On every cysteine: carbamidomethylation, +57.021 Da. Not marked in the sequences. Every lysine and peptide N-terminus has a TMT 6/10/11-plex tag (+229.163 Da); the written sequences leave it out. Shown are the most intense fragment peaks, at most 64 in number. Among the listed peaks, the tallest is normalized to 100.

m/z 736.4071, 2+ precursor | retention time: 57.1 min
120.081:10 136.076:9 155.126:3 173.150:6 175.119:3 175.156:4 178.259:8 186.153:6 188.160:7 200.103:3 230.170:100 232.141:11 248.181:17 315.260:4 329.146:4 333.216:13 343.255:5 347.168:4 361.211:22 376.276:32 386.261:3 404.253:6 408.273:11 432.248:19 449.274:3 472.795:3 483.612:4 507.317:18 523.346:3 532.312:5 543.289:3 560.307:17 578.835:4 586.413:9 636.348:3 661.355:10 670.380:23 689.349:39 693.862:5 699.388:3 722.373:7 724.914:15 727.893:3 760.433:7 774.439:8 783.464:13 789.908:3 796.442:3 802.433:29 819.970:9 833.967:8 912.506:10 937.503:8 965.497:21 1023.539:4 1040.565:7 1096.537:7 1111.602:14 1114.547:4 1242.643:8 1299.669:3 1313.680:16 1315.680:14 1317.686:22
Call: MAQELYMK (confident, 99%)
Modified residues: only the fixed ones | Elemental formula: C60[13C]8H112N12[15N]2O17S2 | Mass error: +1.1 ppm | Share of listed intensity explained: 63% | Cleavages seen: 7 of 7 | Residues whose order the peaks leave open: none
Peak annotations: [(136.076, "imm(Y)"), (200.103, "internal-AQ"), (230.170, "whole tag"), (329.146, "internal-AQE"), (333.216, "a1"), (361.211, "b1"), (376.276, "y1"), (404.253, "a2"), (432.248, "b2"), (507.317, "y2"), (532.312, "a3"), (560.307, "b3"), (661.355, "a4"), (670.380, "y3"), (689.349, "b4"), (727.893, "parent-NH3 2+"), (774.439, "a5"), (783.464, "y4"), (802.433, "b5"), (912.506, "y5"), (937.503, "a6"), (965.497, "b6"), (1023.539, "y6-NH3"), (1040.565, "y6"), (1096.537, "b7"), (1111.602, "y7")]

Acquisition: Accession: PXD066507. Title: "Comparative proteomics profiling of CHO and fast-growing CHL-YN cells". The sample derives from Cricetulus griseus. Recorded for this sample: tmt channels: CHO-K1-IgG cells, CHL-YN-IgG cells, lung tissue (triplicates); fraction: 12. The protease used was trypsin. The spectra come from Orbitrap Fusion Lumos, and fragmentation was by HCD.